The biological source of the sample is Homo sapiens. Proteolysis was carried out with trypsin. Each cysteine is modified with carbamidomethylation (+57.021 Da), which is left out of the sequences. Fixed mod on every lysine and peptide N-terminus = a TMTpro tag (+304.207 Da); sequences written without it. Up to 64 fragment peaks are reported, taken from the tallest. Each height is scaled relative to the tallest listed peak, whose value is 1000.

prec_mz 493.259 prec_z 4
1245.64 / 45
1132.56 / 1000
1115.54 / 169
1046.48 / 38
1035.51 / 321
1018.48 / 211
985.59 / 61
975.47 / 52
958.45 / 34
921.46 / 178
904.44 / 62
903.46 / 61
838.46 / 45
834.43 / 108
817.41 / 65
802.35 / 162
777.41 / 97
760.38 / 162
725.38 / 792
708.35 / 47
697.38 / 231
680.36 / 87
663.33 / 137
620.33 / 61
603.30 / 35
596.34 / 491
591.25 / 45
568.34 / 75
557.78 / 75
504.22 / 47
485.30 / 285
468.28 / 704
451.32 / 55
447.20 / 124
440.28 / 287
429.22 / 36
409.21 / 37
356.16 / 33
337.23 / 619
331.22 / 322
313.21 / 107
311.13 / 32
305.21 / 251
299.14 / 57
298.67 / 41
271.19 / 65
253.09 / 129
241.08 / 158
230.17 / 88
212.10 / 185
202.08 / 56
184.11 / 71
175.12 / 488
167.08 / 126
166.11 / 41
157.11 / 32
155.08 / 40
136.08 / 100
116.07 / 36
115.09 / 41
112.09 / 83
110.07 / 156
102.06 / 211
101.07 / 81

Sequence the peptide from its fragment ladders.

The precursor ion at m/z 493.259 carries charge 4+, so its neutral mass is 1969.007 Da.

y ions in order from the C-terminus, measured from water plus a proton (19.018):
y1 175.12: +156.10 = R
y2 331.22: +156.10 = R
y ion 680.36: +349.14 = possibly W + Y (order not shown)
y ion 777.41: +97.05 = P
y ion 834.43: +57.02 = G
y ion 921.46: +87.03 = S
y ion 1035.51: +114.05 = N
y ion 1132.56: +97.05 = P
y ion 1245.64: +113.08 = L/I
Intact peptide (MH+) less the final y ion: 724.37 = a stretch of undetermined residues

We read the b series from the N-terminus, starting from a proton (1.007):
b1 468.28: +467.27 = Y with the terminal +304.21
b2 596.34: +128.06 = Q
b3 725.38: +129.04 = E
b4 838.46: +113.08 = L/I

Partial sequence: YQELPNSGP[349.14 Da]RR. I and L are not distinguished.

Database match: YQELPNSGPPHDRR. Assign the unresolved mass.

The gap of 349.14 is PHD, calculated 349.139.
The peptide's calculated mass is 1969.009 Da.

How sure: 0.99
Fragment matches: {"y1": 175.12, "y2": 331.22, "y2^2+": 166.11, "y5": 680.36, "y6": 777.41, "y7": 834.43, "y8": 921.46, "y9": 1035.51, "y10": 1132.56, "y11": 1245.64, "b1": 468.28, "b2": 596.34, "b3": 725.38, "b4": 838.46, "y1-H2O": 157.11, "y2-H2O": 313.21, "y3-NH3": 429.22, "y5-NH3": 663.33, "y6-NH3": 760.38, "y7-NH3": 817.41, "y7-NH3^2+": 409.21, "y8-H2O": 903.46, "y8-NH3": 904.44, "y9-NH3": 1018.48, "y10-NH3": 1115.54, "y10-H2O^2+": 557.78, "b3-NH3": 708.35, "a1": 440.28, "a2": 568.34, "a3": 697.38, "GP internal": 155.08, "PN-CO internal": 184.11, "NS internal": 202.08, "PN internal": 212.10, "HD internal": 253.09, "PNS internal": 299.14, "PNSG internal": 356.16, "PPHD internal": 447.20, "PPHDR internal": 603.30, "imm Q": 101.07, "imm E": 102.06, "imm H": 110.07, "imm R-NH3": 112.09, "imm Y": 136.08, "intact tag": 305.21}